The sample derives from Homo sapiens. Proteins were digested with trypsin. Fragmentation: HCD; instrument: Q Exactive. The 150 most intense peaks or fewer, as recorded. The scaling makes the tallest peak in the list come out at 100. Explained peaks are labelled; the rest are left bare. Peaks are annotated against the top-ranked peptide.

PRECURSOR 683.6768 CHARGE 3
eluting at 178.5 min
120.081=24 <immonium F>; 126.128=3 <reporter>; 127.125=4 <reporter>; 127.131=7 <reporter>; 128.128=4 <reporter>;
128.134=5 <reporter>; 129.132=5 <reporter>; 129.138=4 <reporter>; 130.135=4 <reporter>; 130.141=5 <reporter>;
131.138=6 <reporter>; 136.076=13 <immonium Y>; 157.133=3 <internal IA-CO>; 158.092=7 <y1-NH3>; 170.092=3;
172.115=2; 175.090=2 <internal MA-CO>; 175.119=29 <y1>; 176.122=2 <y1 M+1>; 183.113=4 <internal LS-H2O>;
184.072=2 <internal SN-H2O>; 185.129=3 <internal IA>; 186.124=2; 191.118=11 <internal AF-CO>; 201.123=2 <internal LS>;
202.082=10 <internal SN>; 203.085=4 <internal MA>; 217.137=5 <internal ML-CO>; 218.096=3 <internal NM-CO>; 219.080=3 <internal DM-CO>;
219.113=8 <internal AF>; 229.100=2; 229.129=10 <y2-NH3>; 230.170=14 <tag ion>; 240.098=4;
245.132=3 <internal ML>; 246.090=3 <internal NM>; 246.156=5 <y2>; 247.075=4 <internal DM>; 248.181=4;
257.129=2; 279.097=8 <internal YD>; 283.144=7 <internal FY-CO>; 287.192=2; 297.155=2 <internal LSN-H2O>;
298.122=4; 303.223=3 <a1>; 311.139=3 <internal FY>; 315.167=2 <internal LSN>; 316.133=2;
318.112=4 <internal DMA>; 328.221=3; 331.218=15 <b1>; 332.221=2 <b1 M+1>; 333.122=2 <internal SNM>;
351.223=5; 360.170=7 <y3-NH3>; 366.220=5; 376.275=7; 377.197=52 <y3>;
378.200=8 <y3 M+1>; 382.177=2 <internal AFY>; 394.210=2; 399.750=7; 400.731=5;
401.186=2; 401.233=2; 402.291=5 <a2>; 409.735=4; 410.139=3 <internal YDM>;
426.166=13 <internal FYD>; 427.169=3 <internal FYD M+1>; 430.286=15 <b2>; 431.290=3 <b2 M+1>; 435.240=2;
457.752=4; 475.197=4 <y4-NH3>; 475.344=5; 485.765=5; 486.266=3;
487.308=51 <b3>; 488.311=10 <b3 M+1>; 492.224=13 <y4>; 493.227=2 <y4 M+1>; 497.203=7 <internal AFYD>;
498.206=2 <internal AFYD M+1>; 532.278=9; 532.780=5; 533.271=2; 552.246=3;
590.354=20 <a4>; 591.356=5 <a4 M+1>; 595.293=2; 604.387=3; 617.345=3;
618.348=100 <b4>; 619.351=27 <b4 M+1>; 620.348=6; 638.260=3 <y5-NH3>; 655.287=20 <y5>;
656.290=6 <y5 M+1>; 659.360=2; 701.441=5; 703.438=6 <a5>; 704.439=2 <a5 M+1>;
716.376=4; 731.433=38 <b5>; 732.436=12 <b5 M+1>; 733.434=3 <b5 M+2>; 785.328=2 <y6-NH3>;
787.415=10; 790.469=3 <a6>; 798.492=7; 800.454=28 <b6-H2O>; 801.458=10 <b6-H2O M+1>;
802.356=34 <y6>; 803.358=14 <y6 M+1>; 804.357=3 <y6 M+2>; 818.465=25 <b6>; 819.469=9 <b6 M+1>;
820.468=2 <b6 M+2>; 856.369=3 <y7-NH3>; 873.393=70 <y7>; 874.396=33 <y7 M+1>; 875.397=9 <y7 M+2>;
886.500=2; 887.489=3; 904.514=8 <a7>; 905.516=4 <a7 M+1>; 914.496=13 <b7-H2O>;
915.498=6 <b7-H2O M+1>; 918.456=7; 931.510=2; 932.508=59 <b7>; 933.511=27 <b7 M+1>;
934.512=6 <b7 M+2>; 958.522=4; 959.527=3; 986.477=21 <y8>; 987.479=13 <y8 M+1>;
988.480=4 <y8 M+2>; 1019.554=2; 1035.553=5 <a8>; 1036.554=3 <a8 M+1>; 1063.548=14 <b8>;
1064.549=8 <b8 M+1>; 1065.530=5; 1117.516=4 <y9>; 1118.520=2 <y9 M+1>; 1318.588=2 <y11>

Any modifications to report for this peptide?
Yes, a TMT 6/10/11-plex tag on the N-terminus.

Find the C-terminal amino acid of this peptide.
Arginine, written R.

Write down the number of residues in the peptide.
Residue count: 16.

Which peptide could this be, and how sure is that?
[+229.1629]-TVGMLSNMIAFYDMAR, probability 0.99